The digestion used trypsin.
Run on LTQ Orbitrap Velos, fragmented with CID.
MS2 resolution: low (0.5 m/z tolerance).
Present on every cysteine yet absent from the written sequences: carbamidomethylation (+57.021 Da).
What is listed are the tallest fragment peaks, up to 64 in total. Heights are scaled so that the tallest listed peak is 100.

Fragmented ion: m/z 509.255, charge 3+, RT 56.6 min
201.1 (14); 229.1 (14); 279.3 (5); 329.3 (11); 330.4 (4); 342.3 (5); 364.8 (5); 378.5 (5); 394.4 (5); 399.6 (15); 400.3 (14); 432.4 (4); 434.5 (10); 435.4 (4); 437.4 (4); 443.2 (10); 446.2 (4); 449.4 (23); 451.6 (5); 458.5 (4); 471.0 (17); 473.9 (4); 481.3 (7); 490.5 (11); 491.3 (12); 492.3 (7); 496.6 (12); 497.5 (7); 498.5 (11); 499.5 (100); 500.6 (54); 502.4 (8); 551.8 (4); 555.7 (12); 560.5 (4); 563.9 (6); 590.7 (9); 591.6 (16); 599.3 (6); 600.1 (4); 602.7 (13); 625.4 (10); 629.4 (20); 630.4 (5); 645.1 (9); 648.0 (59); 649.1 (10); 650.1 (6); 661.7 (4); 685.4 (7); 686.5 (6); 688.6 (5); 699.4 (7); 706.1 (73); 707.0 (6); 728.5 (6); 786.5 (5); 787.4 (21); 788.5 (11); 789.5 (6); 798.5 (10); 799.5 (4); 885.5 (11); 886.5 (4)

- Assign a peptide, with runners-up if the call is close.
  1. HWPFMVVNDAGRP, 95%

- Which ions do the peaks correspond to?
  {"329.3": "y_3", "364.8": "y_7^2+", "400.3": "y_4", "449.4": "b_7^2+", "471.0": "y_9-H2O^2+ or b_12^3+", "563.9": "b_9^2+", "599.3": "b_10^2+", "629.4": "y_6", "630.4": "y_6 iso1", "699.4": "b_5", "706.1": "b_12^2+", "728.5": "y_7", "798.5": "b_6", "799.5": "b_6 iso1"}

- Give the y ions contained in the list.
  y3, y4, y6 and y7.